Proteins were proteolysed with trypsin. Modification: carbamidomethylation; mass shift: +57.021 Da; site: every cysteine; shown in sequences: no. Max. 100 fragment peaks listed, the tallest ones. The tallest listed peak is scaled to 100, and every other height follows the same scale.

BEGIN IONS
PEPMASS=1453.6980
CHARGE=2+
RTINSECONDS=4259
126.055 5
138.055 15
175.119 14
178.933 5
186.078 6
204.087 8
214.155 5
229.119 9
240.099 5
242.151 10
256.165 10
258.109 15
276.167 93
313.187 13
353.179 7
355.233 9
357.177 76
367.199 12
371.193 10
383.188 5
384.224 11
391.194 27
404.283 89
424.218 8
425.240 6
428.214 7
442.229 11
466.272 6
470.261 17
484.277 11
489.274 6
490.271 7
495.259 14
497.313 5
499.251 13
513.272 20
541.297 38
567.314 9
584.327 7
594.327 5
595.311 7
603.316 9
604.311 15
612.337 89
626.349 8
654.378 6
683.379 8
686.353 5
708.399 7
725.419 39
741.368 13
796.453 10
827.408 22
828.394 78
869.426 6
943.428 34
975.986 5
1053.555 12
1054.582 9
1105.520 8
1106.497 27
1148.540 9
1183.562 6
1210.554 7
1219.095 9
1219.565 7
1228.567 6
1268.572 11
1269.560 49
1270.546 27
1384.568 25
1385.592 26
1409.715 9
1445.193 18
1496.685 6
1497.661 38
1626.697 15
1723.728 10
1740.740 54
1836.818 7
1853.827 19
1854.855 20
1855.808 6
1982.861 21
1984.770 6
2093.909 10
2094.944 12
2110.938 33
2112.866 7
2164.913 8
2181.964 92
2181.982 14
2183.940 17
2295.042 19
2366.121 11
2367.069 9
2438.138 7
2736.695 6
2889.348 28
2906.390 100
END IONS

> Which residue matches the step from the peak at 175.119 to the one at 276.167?
Subtraction gives 101.048, which matches the residue mass of threonine (T) (101.048).

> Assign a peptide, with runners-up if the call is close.
VEQIAAIAQELNELDYYDSHNVN[+0.9840]TR
Chance of being right: 98%

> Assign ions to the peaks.
175.119  y1
214.155  QI-CO internal
229.119  b2
240.099  EQ-H2O internal
242.151  QI internal
256.165  IAA internal
258.109  EQ internal
276.167  y2
313.187  QIA internal
353.179  EQI-H2O internal
357.177  b3
371.193  EQI internal
384.224  QIAA internal
391.194  y3
442.229  EQIA internal
470.261  b4
490.271  y4
541.297  b5
594.327  b6-H2O
595.311  b6-NH3
604.311  y5
612.337  b6
708.399  b7-NH3
725.419  b7
741.368  y6
796.453  b8
828.394  y7
943.428  y8
1053.555  b10
1106.497  y9
1183.562  y20++
1210.554  y21-NH3++
1269.560  y10
1384.568  y11
1409.715  b13
1445.193  prec-NH3++
1497.661  y12
1626.697  y13
1723.728  y14-NH3
1740.740  y14
1836.818  y15-NH3
1853.827  y15
1982.861  y16
2093.909  y17-NH3
2110.938  y17
2164.913  y18-NH3
2181.964  y18
2295.042  y19
2366.121  y20
2906.390  prec

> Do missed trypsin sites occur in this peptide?
Count: 0.